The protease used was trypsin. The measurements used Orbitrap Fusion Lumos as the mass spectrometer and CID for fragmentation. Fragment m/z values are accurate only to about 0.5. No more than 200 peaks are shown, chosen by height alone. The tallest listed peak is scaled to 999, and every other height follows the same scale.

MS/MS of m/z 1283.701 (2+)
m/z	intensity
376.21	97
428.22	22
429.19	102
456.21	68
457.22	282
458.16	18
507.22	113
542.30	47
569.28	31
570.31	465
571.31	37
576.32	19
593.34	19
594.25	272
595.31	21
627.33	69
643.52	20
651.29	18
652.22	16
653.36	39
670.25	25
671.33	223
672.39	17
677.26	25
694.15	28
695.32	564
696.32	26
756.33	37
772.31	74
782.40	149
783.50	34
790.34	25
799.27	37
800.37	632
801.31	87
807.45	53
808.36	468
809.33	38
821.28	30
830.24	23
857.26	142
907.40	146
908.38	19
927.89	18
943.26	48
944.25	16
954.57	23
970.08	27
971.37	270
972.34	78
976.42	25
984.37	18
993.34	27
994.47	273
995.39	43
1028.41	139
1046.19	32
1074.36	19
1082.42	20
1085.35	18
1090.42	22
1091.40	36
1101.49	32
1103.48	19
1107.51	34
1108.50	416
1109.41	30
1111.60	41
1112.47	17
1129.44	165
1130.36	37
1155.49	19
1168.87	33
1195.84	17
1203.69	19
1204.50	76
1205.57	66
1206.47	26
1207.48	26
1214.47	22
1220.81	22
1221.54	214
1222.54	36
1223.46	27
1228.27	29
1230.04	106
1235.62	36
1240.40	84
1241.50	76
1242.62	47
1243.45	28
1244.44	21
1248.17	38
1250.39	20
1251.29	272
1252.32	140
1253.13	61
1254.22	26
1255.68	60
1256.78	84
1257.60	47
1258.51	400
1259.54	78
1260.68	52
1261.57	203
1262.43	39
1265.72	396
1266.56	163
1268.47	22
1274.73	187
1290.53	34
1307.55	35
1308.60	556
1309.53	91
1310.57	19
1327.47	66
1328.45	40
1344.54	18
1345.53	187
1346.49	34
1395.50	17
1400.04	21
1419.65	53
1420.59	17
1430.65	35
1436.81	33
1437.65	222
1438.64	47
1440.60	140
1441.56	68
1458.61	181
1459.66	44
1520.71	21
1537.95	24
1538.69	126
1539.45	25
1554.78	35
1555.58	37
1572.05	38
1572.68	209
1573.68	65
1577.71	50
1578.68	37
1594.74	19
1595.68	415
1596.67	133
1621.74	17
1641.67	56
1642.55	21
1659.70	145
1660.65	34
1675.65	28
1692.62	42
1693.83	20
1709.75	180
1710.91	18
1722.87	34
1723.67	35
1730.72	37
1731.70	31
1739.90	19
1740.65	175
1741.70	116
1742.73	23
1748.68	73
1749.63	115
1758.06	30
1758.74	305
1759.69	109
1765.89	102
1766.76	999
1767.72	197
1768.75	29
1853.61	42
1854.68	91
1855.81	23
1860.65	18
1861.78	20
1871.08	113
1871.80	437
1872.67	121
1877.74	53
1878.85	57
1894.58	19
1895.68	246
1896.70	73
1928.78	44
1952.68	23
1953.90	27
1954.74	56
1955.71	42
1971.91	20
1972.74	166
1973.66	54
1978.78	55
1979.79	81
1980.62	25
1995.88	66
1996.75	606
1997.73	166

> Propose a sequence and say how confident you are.
[+229.1629]-NIITEGNGTESLNSVITSMK[+229.1629] [confident]

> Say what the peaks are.
1766.76: y15
800.37: b5
1996.75: y17
695.32: y4
1308.60: y10
808.36: y5
570.31: b3
1871.80: b16
1108.50: y8
1595.68: y13
1258.51: b10
1758.74: b15
457.22: b2
994.47: y7
594.25: y3
971.37: b7
671.33: b4
1437.65: y11
1221.54: y9
1572.68: b13
1767.72: y15 M+1
1274.73: prec-H2O++
1345.53: b11
1458.61: b12
1709.75: y14
1997.73: y17 M+1
1129.44: b9
782.40: b5-H2O
907.40: y6
1659.70: b14
857.26: b6
1440.60: b12-H2O
1028.41: b8
1596.67: y13 M+1
1538.69: y12
1872.67: b16 M+1
507.22: y2
1759.69: b15 M+1
429.19: a2
376.21: y1
1309.53: y10 M+1
801.31: b5 M+1
1979.79: y17-NH3
972.34: b7 M+1
1259.54: b10 M+1
772.31: a5
1327.47: b11-H2O
1573.68: b13 M+1
1641.67: b14-H2O
1419.65: y11-H2O
1577.71: y13-H2O
1438.64: y11 M+1
542.30: a3
1459.66: b12 M+1
995.39: y7 M+1
653.36: b4-H2O
809.33: y5 M+1
571.31: b3 M+1
1555.58: b13-NH3
1130.36: b9 M+1
1222.54: y9 M+1
1430.65: a12
1660.65: b14 M+1
1346.49: b11 M+1
783.50: b5-H2O M+1
1101.49: a9
1109.41: y8 M+1
696.32: y4 M+1
790.34: y5-H2O
1980.62: y17-NH3 M+1
677.26: y4-H2O
976.42: y7-H2O
1642.55: b14-H2O M+1
595.31: y3 M+1
1520.71: y12-H2O
908.38: y6 M+1
458.16: b2 M+1
1710.91: y14 M+1
672.39: b4 M+1

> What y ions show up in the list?
y1, y2, y3, y4, y5, y6, y7, y8, y9, y10, y11, y12, y13, y14, y15 and y17.